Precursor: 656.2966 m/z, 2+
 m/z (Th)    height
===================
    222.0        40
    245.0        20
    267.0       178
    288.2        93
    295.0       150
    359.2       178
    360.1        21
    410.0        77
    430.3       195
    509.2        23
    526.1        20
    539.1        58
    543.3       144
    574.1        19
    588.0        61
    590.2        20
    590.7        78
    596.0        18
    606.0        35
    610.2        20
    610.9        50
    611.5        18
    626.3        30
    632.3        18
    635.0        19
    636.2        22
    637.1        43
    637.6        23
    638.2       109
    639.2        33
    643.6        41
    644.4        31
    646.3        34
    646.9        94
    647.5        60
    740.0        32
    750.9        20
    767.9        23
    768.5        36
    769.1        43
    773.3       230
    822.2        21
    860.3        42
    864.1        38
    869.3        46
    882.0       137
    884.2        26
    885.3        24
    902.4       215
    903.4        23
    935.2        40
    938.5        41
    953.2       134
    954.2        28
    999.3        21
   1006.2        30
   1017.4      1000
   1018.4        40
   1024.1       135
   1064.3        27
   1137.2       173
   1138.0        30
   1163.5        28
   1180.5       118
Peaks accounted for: 1017.4 y9, 773.3 y7, 902.4 y8, 430.3 y4, 267.0 a2, 359.2 y3, 295.0 b2, 543.3 y5, 953.2 b8, 1180.5 y10, 288.2 y2, 590.7 y10(2+), 410.0 b3, 539.1 b4, 769.1 b6, 935.2 b8-18, 1018.4 y9 isotope, 1006.2 b9-18, 954.2 b8 isotope, 1163.5 y10-17, 903.4 y8 isotope, 509.2 y9(2+), 636.2 b5-18, 999.3 y9-18, 360.1 y3 isotope
Match: MYDEDDLAAIR
Posterior probability: 99%
PTMs: none; Chemical formula: C55H86N14O21S; Calculated mass: 1310.5813 Da; Mass error: -2.0 ppm; Cleavages seen: 8 of 10; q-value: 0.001; Neutral mass: 1310.579 Da

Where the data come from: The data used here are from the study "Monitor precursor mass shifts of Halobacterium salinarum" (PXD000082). Species listed for the study: Halobacterium salinarum and Homo sapiens. Sample conditions: strain: NRC-1; material: gas vesicle-depleted cell lysate; medium: complex Halobacterium medium with trace metals (CM+). The peptides come from proteins digested with trypsin. Which instrument and fragmentation? LTQ Orbitrap and CID. Fragments were measured at unit resolution, so match them within 0.5 m/z.